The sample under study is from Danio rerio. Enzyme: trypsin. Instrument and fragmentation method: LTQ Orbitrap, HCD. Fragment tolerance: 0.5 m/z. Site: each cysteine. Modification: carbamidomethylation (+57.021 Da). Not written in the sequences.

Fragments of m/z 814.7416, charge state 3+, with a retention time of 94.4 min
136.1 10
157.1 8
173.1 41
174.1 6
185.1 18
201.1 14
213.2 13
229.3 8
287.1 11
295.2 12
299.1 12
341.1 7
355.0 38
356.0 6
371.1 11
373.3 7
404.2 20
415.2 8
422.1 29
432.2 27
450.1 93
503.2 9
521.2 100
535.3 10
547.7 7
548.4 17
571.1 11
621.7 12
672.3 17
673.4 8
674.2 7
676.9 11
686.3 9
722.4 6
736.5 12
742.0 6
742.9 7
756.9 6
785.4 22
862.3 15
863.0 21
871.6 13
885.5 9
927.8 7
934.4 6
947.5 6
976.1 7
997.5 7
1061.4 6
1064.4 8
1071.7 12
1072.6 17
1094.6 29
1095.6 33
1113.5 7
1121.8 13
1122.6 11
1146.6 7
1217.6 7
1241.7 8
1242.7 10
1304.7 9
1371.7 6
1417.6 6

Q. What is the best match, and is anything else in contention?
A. SLDGSEIQNQEFPLVIHTVCR
Confidence: 0.99

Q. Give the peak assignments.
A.
- y1-H2O, 157.1
- a2, 173.1
- b2, 201.1
- b6^2, 295.2
- b4, 373.3
- y4, 535.3
- b6-H2O, 571.1
- y10^2, 621.7
- y5, 672.3
- y5 isotope, 673.4
- y11-H2O^2, 676.9
- y11^2, 686.3
- y6, 785.4
- y15^2, 927.8
- y8, 997.5
- y18^2, 1064.4
- b10, 1072.6
- y9, 1094.6
- y19^2, 1121.8
- y10, 1241.7

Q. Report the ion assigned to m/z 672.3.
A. The m/z 672.3 peak is y5, meaning the last 5 residues (HTVCR), charge 1+.

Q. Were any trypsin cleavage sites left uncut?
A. The peptide contains none.